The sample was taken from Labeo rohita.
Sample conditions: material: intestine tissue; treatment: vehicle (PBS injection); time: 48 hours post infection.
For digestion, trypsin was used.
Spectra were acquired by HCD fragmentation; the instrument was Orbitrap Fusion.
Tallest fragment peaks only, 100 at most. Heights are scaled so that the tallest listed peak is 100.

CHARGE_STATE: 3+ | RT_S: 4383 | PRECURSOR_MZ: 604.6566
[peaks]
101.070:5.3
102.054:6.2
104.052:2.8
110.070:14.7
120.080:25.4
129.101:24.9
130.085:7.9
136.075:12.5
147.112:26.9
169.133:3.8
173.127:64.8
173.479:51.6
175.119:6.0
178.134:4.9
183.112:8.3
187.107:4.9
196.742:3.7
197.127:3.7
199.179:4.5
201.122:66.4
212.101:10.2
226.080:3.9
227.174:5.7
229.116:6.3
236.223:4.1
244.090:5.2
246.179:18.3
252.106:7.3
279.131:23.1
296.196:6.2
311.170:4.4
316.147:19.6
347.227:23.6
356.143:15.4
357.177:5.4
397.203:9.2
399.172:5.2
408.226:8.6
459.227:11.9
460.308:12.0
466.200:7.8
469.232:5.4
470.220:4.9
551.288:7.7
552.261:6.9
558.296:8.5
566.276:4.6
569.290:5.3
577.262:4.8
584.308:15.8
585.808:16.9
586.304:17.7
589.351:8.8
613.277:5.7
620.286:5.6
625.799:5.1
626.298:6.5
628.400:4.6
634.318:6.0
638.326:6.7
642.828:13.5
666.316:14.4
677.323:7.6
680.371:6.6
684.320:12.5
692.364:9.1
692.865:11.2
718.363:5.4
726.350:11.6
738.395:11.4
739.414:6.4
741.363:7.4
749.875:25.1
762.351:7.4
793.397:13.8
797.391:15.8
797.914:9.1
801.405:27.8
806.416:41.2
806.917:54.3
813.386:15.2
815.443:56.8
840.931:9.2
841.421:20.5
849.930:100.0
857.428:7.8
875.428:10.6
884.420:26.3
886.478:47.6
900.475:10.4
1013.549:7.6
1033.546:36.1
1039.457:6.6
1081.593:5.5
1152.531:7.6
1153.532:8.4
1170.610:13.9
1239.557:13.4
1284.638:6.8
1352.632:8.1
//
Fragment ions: 849.930 -> y15++, 201.122 -> b2, 173.127 -> a2, 815.443 -> y7, 806.917 -> y14++ isotope, 886.478 -> y8, 806.416 -> y14++, 1033.546 -> y9, 147.112 -> y1, 120.080 -> Imm-F, 749.875 -> y13++, 129.101 -> y1-H2O, 347.227 -> y3, 841.421 -> y15-NH3++, 316.147 -> int SLD, 246.179 -> y2, 586.304 -> y10++ isotope, 585.808 -> y10++, 356.143 -> int PEE, 110.070 -> Imm-H, 1170.610 -> y10, 642.828 -> y11++, 460.308 -> y4, 692.865 -> y12++ isotope, 840.931 -> y15-H2O++, 692.364 -> y12++, 589.351 -> y5, 408.226 -> y7++, 183.112 -> b2-H2O, 1352.632 -> b12, 130.085 -> y1-NH3, 466.200 -> int DVNH, 741.363 -> y13-NH3++, 252.106 -> int NH, 1284.638 -> y11, 229.116 -> int LD, 296.196 -> b3-H2O, 102.054 -> Imm-E, 634.318 -> y11-NH3++, 399.172 -> int NHF
Suggested sequence: ISLDVNHFAPEELTVK, probability 99%
Modified residues: none
Formula: C82H130N20O26
Theoretical neutral mass: 1810.9465 Da
Precursor error: +0.8 ppm
Share of listed intensity explained: 62%
Observed mass: 1810.948 Da